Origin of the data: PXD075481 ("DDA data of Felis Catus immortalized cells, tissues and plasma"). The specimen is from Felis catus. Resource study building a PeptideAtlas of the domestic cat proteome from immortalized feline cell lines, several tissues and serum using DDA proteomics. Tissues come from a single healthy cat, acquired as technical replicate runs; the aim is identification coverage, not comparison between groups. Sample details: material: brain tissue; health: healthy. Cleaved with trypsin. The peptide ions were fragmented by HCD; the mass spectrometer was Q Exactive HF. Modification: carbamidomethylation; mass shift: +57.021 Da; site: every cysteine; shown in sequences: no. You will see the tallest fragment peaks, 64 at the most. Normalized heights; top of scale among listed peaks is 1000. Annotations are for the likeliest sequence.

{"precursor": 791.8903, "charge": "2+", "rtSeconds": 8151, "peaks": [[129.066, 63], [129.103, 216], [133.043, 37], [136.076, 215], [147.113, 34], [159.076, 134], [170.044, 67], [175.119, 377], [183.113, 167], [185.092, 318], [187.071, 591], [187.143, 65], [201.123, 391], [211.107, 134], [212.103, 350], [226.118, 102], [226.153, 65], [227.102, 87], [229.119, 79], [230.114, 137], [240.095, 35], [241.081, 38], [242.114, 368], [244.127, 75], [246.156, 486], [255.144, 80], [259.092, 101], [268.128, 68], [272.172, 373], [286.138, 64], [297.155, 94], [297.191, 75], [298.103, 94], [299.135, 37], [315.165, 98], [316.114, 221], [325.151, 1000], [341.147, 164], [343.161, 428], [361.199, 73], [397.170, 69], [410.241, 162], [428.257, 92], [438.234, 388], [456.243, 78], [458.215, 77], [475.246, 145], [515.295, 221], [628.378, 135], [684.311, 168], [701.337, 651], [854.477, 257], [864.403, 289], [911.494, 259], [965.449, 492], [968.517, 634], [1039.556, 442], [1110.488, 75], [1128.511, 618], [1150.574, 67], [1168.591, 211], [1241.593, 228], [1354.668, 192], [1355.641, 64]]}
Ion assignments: 175.119: y1 +R, 272.172: y2 +P, 428.257: y4 +GV, 515.295: y5 +S, 628.378: y6 +L, 854.477: y8 +PE, 911.494: y9 +G, 968.517: y10 +G, 1039.556: y11 +A, 1168.591: y12 +E, 1354.668: y14 +GE, 229.119: b2 +EV, 286.138: b3 +G, 255.144: y2-NH3, 1150.574: y12-H2O, 211.107: b2-H2O, 268.128: b3-H2O, 397.170: b4-H2O, 201.123: a2, 212.103: internal GGP, 226.118: internal SGV-H2O, 244.127: internal SGV, 298.103: internal GEE-H2O, 316.114: internal GEE, 341.147: internal GGPE
Best hit: EVGEEAGGPELSGVPR
How sure: 99%
Also possible: none
Modified residues: none
Precursor mass error: +1.6 ppm
Explained intensity: 38%
Backbone bonds with an ion: 12 of 15
Source protein: Brevican core protein (BCAN, A0ABI7WQN2)
Protein's organism: Felis catus
Measured neutral mass: 1581.766 Da
Residues the ladder does not order: E1-V2, P9-E10, G13-V14